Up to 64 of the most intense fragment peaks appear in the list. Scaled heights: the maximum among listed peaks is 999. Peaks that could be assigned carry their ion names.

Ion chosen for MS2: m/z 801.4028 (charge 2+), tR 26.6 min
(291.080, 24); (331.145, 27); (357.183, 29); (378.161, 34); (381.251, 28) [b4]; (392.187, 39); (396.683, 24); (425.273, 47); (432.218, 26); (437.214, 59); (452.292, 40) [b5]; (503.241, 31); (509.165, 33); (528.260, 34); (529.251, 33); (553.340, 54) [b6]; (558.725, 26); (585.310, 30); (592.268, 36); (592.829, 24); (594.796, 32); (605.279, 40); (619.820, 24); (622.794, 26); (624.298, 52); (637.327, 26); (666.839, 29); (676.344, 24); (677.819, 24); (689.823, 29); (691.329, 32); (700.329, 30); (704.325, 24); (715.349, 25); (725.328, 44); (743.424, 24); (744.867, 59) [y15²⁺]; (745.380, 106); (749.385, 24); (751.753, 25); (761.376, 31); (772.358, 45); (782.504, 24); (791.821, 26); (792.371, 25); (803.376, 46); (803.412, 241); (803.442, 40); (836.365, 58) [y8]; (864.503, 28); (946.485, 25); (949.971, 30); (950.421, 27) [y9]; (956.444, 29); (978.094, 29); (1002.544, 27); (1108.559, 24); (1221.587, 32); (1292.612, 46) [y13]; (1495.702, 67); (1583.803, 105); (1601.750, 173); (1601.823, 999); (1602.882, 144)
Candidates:
1. LPVAATVNC(cam)ADNTGAK 0.90
Modified residues: carbamidomethylation on C9; Chemical formula: C66H112N20O24S; Explained intensity: 8%; Backbone bonds with an ion: 7 of 15; Specificity: one end was not made by the enzyme; Residues the ladder does not order: P2-V3, C9-K16

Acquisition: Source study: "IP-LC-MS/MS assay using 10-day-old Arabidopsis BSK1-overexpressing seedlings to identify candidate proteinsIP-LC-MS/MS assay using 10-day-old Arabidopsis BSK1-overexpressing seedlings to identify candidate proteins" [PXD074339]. The sample was obtained from Arabidopsis thaliana. The study seeks proteins that interact with the kinase BSK1 in Arabidopsis. Experimental condition: material: seedlings; time: 10 days; extract: anti-GFP immunoprecipitation. Protein digestion was performed with trypsin. Fragmentation by CID; spectra measured on timsTOF Pro.